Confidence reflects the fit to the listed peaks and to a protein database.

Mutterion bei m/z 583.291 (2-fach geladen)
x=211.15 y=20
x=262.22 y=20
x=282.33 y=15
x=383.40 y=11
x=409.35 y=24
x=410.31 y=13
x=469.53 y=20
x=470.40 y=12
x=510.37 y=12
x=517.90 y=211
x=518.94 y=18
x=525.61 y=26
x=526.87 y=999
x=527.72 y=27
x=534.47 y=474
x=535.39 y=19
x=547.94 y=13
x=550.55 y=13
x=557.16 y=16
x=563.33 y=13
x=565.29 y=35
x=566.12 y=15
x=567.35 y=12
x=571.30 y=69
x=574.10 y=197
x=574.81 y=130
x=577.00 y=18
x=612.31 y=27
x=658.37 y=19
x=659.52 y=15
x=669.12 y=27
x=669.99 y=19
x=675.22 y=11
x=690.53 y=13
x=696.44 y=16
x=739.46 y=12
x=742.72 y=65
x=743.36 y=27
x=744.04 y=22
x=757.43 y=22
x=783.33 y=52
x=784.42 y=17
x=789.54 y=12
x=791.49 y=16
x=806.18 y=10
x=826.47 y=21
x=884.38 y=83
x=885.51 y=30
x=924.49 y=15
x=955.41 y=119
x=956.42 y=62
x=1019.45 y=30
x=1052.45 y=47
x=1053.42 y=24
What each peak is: 409.35: y(3) | 783.33: y(7) | 884.38: y(8) | 955.41: y(9) | 1052.45: y(10) | 526.87: y(10)^2 | 757.43: b(8) | 1019.45: b(10) | 517.90: y(10)-H2O^2 | 574.10: precursor-H2O^2 | 784.42: y(7) 13C | 885.51: y(8) 13C | 956.42: y(9) 13C | 1053.42: y(10) 13C
Candidate: IPATSDATFDK (99%)
Modifications: none; Intensity explained: 58%; Bond coverage: 6 of 10; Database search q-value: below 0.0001; Neutral mass: 1164.567 Da; Residues the ladder does not order: S5-T8, F9-D10

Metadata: organism=Magallana gigas. Experimental condition: material: gill mitochondria; extract: phosphoprotein-enriched mitochondrial proteins. The digest was prepared with trypsin. Fragment m/z values are accurate only to about 0.5.